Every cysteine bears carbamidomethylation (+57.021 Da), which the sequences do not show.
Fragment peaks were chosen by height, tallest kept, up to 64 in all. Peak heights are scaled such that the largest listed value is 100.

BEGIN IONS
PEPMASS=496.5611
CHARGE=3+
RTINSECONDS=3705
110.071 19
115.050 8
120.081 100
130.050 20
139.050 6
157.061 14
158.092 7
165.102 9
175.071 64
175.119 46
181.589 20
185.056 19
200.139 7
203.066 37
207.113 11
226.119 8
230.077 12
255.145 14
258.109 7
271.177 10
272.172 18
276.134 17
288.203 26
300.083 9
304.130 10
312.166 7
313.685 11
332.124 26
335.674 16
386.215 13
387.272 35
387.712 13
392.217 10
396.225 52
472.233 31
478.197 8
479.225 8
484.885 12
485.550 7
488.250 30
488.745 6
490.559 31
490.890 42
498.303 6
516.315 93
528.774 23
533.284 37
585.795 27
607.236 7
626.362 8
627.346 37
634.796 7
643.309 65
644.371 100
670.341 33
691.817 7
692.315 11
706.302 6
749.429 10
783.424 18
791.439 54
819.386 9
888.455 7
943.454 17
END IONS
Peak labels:
175.119  y1+ +R
272.172  y2+ +P
386.215  y3+ +N
533.284  y4+ +F
670.341  y5+ +H
335.674  y5++
783.424  y6+ +L
392.217  y6++
943.454  y7+ +C
472.233  y7++
528.774  y8++ +L
585.795  y9++ +N
643.309  y10++ +N[Deamidated]
203.066  b2+ +DS
478.197  b8++
158.092  y1-NH3+
255.145  y2-NH3+
634.796  y10-NH3++
185.056  b2-H2O+
300.083  b3-H2O+
175.071  a2+
490.559  prec-H2O+++
490.890  prec-NH3+++
230.077  internal N[Deamidated]N
110.071  H immonium
120.081  F immonium
Candidate peptides:
1. DSN[Deamidated]NLCLHFNPR	0.95
Theoretical neutral mass: 1486.6623 Da
Explained intensity: 49%
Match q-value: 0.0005
Species: Homo sapiens
Observed mass: 1486.661 Da
Order not fixed by the main ion series: D1-S2

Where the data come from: The sample under study is from Homo sapiens. The sample: material: sural nerve tissue, fresh frozen; extract: 8 M urea, Bioruptor sonication. Cleavage enzyme: trypsin. For these measurements the instrument was Orbitrap Eclipse and fragmentation was done by HCD.